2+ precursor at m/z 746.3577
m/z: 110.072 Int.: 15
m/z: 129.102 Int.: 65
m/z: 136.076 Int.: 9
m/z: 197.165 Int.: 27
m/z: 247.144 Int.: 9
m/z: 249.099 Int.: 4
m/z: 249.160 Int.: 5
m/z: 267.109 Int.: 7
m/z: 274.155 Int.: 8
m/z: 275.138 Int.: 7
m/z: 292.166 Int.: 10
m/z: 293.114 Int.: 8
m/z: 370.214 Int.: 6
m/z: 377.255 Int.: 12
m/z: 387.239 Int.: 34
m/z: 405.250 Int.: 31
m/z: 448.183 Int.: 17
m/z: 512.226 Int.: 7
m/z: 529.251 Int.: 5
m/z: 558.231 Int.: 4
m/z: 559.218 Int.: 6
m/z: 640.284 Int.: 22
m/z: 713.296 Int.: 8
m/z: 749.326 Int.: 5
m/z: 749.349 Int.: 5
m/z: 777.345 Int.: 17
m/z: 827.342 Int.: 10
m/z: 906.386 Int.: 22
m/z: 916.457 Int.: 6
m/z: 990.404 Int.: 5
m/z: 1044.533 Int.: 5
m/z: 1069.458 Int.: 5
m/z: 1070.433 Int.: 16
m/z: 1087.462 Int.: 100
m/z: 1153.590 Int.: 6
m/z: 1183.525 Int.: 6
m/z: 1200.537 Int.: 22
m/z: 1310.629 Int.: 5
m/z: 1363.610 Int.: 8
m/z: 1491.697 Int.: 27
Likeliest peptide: KYLPYNHQHEY (prob. 99%)
PTMs: none
Elemental formula: C70H94N18O19
Precursor error: +4.4 ppm
Share of listed intensity explained: 73%
Bonds covered: 8 of 10
From protein: Acyl-CoA 6-desaturase (FADS2, O95864)
Residues: 255-265
Organism: Homo sapiens
Neutral mass: 1490.701 Da
Order taken from the database: H7-Q8, H9-E10
Matched peaks: 448.183 -> y(3) | 713.296 -> y(5) | 827.342 -> y(6) | 990.404 -> y(7) | 1087.462 -> y(8) | 1200.537 -> y(9) | 1363.610 -> y(10) | 292.166 -> b(2) | 405.250 -> b(3) | 1044.533 -> b(8) | 1310.629 -> b(10) | 293.114 -> y(2)-H2O | 558.231 -> y(4)-H2O | 559.218 -> y(4)-NH3 | 1069.458 -> y(8)-H2O | 1070.433 -> y(8)-NH3 | 1183.525 -> y(9)-NH3 | 274.155 -> b(2)-H2O | 275.138 -> b(2)-NH3 | 387.239 -> b(3)-H2O | 377.255 -> a(3) | 1491.697 -> p | 249.099 -> internal-HE-H2O | 267.109 -> internal-HE | 512.226 -> internal-PYNH | 640.284 -> internal-PYNHQ | 777.345 -> internal-PYNHQH | 110.072 -> imm. H | 136.076 -> imm. Y

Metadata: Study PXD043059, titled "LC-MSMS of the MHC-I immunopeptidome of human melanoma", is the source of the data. The biological material was derived from Homo sapiens. Recorded for this sample: extract: MHC class I immunoprecipitated peptides. The analysis was done without digesting the sample with a protease. What were the spectra measured on? orbitrap.